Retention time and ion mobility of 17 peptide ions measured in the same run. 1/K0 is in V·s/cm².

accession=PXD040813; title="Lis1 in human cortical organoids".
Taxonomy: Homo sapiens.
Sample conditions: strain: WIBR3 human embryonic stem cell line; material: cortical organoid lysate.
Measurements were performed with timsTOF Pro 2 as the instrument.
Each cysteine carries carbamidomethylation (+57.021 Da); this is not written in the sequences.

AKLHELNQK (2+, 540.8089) RT 3.8 min; 1/K0 = 0.857
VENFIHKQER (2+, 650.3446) RT 8.7 min; 1/K0 = 0.897
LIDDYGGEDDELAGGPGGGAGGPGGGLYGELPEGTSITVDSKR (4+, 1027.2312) RT 65.8 min; 1/K0 = 1.189
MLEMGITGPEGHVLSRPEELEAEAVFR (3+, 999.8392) RT 76.3 min; 1/K0 = 1.084
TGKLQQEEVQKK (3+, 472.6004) RT 3.9 min; 1/K0 = 0.726
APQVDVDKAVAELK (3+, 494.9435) RT 45.1 min; 1/K0 = 0.775
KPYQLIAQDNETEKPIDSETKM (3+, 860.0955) RT 39.4 min; 1/K0 = 0.938
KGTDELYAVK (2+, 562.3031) RT 16.8 min; 1/K0 = 0.877
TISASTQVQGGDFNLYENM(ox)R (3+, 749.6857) RT 49.1 min; 1/K0 = 0.959
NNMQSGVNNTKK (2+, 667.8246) RT 3.0 min; 1/K0 = 0.892
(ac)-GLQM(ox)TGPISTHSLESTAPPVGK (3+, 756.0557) RT 44.6 min; 1/K0 = 0.909
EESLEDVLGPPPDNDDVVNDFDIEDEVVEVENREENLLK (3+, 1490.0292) RT 102.3 min; 1/K0 = 1.170
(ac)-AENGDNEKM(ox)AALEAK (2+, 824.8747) RT 18.5 min; 1/K0 = 1.042
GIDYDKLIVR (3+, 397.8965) RT 44.5 min; 1/K0 = 0.704
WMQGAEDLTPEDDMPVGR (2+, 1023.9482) RT 57.5 min; 1/K0 = 1.125
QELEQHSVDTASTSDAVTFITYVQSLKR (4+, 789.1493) RT 67.9 min; 1/K0 = 0.969
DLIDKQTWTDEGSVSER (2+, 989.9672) RT 43.9 min; 1/K0 = 1.093